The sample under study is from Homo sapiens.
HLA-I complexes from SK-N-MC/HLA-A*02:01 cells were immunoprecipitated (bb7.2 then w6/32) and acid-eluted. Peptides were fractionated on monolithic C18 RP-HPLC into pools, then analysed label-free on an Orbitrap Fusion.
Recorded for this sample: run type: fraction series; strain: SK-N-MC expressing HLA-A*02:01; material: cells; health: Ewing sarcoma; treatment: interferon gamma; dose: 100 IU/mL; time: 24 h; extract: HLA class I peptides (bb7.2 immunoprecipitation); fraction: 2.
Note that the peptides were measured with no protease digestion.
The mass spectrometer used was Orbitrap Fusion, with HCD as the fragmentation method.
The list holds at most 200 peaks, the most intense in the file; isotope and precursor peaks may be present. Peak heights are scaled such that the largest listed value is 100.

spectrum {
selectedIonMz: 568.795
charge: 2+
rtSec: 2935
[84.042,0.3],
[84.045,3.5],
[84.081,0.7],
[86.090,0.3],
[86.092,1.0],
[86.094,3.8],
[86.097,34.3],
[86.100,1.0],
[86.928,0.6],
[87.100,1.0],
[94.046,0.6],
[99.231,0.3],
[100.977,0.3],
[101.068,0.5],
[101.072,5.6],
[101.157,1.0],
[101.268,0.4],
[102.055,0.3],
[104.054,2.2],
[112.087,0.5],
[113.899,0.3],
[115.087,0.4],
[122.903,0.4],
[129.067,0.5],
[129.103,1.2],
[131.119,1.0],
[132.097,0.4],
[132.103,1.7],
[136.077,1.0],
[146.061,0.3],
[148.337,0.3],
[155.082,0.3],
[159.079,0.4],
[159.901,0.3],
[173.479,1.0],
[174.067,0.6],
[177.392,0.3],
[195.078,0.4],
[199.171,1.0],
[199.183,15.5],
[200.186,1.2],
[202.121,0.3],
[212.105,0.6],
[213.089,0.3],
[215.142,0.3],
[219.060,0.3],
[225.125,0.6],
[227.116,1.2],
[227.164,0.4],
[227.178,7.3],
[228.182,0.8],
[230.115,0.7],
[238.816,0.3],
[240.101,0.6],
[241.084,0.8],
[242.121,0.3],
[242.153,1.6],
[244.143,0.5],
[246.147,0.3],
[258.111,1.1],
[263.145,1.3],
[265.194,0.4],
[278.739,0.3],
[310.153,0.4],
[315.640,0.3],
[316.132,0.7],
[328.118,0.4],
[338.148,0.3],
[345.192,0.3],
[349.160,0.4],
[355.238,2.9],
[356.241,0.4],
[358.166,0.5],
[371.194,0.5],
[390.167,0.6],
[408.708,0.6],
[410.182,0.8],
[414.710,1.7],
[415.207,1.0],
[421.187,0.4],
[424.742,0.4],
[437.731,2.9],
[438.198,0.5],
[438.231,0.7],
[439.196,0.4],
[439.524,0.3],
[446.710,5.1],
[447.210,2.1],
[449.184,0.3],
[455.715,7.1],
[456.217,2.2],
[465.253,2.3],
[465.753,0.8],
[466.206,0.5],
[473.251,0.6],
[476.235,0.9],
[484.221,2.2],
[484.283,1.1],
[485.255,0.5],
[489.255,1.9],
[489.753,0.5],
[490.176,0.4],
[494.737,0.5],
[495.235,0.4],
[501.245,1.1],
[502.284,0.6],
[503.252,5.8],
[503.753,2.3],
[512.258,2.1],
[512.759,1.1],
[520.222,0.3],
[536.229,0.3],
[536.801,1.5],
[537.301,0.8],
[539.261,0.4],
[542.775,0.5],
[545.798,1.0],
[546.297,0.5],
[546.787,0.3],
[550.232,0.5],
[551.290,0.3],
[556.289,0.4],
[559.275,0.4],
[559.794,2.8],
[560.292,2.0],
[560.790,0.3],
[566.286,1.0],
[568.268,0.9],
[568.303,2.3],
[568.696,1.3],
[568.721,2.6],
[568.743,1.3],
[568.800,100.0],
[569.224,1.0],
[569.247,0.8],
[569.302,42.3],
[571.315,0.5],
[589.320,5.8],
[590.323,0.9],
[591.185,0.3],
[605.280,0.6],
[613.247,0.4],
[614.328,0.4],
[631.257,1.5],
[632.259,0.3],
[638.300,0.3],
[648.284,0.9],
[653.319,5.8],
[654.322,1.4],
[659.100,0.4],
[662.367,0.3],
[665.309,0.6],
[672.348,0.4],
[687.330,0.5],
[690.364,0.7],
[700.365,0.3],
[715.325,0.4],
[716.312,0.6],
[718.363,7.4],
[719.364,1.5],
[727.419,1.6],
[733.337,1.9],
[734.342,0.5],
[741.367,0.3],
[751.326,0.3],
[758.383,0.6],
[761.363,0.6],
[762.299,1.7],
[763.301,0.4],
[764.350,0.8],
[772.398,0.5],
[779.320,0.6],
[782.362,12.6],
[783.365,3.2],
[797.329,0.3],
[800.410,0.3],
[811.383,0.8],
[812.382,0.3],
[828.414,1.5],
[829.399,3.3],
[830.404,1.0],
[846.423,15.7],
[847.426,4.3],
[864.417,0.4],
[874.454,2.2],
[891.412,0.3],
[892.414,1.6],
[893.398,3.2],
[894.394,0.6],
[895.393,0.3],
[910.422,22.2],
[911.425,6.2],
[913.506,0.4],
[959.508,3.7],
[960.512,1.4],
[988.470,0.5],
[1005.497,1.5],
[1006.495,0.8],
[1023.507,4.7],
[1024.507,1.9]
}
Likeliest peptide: ILQESRM(ox)MI
ID confidence: 0.99
Explained intensity: 81% | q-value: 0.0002 | Protein's organism: Homo sapiens | Measured neutral mass: 1135.575 Da
Interpreted peaks:
84.05 immonium E-18
86.10 immonium L/I
87.10 immonium L/I M+1
101.07 immonium Q
102.06 immonium E
104.05 immonium M
112.09 immonium R-17
132.10 y(1)
199.18 a(2)
200.19 a(2) M+1
227.18 b(2)
228.18 b(2) M+1
230.12 internal QE-28
240.10 internal QE-18
242.15 internal LQ
244.14 internal SR
258.11 internal QE
263.15 y(2)
355.24 b(3)
356.24 b(3) M+1
371.19 internal LQE
410.18 y(3)
437.73 b(7)^2
438.23 b(7)^2 M+1
446.71 y(7)-18^2
447.21 y(7)-18^2 M+1
455.72 y(7)^2
456.22 y(7)^2 M+1
484.28 b(4)
494.74 b(8)-17^2
495.24 b(8)-17^2 M+1
501.25 internal QESR
502.28 y(4)-64
503.25 b(8)^2
503.75 b(8)^2 M+1
512.26 y(8)^2
512.76 y(8)^2 M+1
520.22 internal ESRM(ox)
536.80 precursor-64^2
537.30 precursor-64^2 M+1
559.79 precursor-18^2
560.29 precursor-18^2 M+1
560.79 precursor-18^2 M+2
566.29 y(4)
568.80 precursor^2
569.30 precursor^2 M+1
571.32 b(5)
589.32 y(5)-64
590.32 y(5)-64 M+1
653.32 y(5)
654.32 y(5) M+1
718.36 y(6)-64
719.36 y(6)-64 M+1
727.42 b(6)
764.35 y(6)-18
782.36 y(6)
783.37 y(6) M+1
846.42 y(7)-64
847.43 y(7)-64 M+1
874.45 b(7)
892.41 y(7)-18
893.40 y(7)-17
894.39 y(7)-17 M+1
895.39 y(7)-17 M+2
910.42 y(7)
911.43 y(7) M+1
959.51 y(8)-64
960.51 y(8)-64 M+1
988.47 b(8)-17
1005.50 b(8)
1006.50 b(8) M+1
1023.51 y(8)
1024.51 y(8) M+1